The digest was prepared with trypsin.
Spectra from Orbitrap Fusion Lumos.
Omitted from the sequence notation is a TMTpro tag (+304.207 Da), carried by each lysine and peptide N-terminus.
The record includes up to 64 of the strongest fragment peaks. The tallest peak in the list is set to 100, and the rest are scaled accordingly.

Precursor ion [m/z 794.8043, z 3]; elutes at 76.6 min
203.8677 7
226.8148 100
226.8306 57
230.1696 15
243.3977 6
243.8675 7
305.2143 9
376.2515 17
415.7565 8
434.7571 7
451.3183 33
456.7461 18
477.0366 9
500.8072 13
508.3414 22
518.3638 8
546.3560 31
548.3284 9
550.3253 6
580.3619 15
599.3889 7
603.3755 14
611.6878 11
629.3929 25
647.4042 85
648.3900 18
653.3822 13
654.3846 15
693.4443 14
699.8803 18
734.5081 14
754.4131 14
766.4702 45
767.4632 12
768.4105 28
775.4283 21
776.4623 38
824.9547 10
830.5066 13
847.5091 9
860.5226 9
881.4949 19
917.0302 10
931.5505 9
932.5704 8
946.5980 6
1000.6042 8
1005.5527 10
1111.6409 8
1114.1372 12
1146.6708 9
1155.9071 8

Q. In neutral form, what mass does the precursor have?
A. The value is 2381.391 Da, the product of (m/z − 1.00728) and 3.

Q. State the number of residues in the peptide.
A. Residue count: 17.

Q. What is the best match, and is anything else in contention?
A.
1) GTAISLVEAHDHLLLGK: 99%

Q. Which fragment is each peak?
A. y1 451.3183, y2 508.3414, y4 734.5081, y9(2+) 654.3846, b4 647.4042, b7 946.5980, b9 1146.6708, b11(2+) 699.8803, b12(2+) 768.4105, b13(2+) 824.9547, b14(2+) 881.4949, b4-H2O 629.3929, intact tag 305.2143